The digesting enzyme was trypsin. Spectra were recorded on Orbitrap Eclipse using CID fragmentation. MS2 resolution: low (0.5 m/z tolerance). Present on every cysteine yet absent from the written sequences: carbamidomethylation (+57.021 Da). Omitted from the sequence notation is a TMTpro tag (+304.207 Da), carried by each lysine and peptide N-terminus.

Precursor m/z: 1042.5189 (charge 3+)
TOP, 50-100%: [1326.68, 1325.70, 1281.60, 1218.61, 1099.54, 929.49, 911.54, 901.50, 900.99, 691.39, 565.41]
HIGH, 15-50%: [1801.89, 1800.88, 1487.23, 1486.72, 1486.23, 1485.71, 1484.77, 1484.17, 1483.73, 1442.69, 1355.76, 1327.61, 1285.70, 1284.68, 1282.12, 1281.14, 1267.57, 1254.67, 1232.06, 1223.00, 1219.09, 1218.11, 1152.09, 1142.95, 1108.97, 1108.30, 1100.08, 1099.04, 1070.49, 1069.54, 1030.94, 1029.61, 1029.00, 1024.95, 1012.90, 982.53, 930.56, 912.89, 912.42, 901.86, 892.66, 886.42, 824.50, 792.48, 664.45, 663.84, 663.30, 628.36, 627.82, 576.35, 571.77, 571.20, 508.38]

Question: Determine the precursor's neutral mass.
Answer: It comes to 3124.535 Da, via (m/z − 1.00728) × 3.

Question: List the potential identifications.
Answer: {"GVDDTHPDLAPNFSASQSASCVGGK": "very strong, 99%"}

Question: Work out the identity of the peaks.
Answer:
  508.38 y2
  565.41 y3
  571.20 b8++
  576.35 b3
  627.82 b9++
  664.45 y4
  691.39 b4
  792.48 b5
  824.50 y5
  886.42 b14++
  900.99 y15++
  911.54 y6
  912.42 y6 isotope
  929.49 b6
  930.56 b6 isotope
  982.53 y7
  1029.00 b17++
  1069.54 y8
  1070.49 y8 isotope
  1099.04 y19++
  1108.30 b19++
  1218.11 y21++
  1232.06 b21++
  1254.67 b9
  1281.14 b22++
  1284.68 y10
  1285.70 y10 isotope
  1325.70 b10
  1326.68 b10 isotope
  1355.76 y11
  1442.69 y12
  1800.88 y15
  1801.89 y15 isotope

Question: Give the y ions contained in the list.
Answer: y2, y3, y4, y5, y6, y7, y8, y10, y11, y12, y15, y19 and y21.